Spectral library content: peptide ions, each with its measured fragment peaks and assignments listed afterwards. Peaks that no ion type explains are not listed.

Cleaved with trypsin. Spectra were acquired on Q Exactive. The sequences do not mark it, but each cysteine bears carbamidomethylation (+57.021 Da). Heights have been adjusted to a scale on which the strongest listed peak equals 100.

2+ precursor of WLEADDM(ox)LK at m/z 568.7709
1. [102.056,8] = immonium E
2. [129.103,100] = y1-H2O
3. [130.086,36] = y1-NH3
4. [147.113,62] = y1
5. [159.092,90] = immonium W
6. [272.177,40] = a2
7. [407.234,6] = y3
8. [708.322,7] = y6
9. [773.366,17] = y7-CH4SO
10. [837.358,19] = y7
11. [886.453,12] = y8-CH4SO
Probability correct: 0.98

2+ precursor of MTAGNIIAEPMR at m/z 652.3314
1. [104.054,34] = immonium M
2. [145.098,8] = internal TA-CO
3. [172.072,9] = internal GN
4. [173.092,10] = internal TA
5. [175.119,26] = y1
6. [199.181,13] = internal II-CO
7. [201.105,6] = internal PM-CO
8. [205.101,22] = a2
9. [215.086,34] = b2-H2O
10. [227.175,9] = internal II
11. [229.100,6] = internal PM
12. [233.096,14] = b2
13. [243.109,21] = internal AGN
14. [285.156,7] = internal GNI
15. [286.122,12] = b3-H2O
16. [289.133,6] = y2-NH3
17. [344.157,7] = internal TAGN
18. [356.193,8] = internal AGNI
19. [386.187,46] = y3-NH3
20. [403.213,65] = y3
21. [458.171,8] = b5-NH3
22. [532.252,13] = y4
23. [603.293,65] = y5
24. [716.378,100] = y6
25. [829.463,28] = y7
26. [943.496,14] = y8
27. [1000.526,37] = y9
28. [1071.567,37] = y10
29. [1172.611,9] = y11
Probability correct: 0.99

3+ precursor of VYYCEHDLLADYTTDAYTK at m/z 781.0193
1. [110.072,13] = immonium H
2. [129.103,8] = y1-H2O
3. [130.087,6] = y1-NH3
4. [136.076,100] = immonium Y
5. [147.113,9] = y1
6. [157.134,6] = internal LA-CO
7. [185.129,4] = internal LA
8. [217.083,2] = internal TD
9. [230.152,3] = y2-H2O
10. [235.145,33] = a2
11. [237.124,3] = internal YT-CO
12. [248.161,16] = y2
13. [253.094,5] = internal HD
14. [263.140,10] = b2
15. [265.120,3] = internal YT
16. [267.112,2] = internal EH
17. [288.119,4] = internal TDA
18. [300.118,2] = internal TTD-H2O
19. [318.131,4] = internal TTD
20. [350.136,1] = internal ADY
21. [382.137,3] = internal EHD
22. [389.169,3] = internal TTDA
23. [411.227,8] = y3
24. [482.264,12] = y4
25. [542.167,6] = internal CEHD
26. [590.207,2] = internal YCEH
27. [597.289,5] = y5
28. [698.340,12] = y6
29. [799.384,11] = y7
30. [962.449,4] = y8
31. [967.361,15] = b7
32. [1077.490,5] = y9
33. [1080.449,7] = b8
34. [1148.522,10] = y10
35. [1193.528,2] = b9
36. [1379.590,3] = b11
Probability correct: 0.99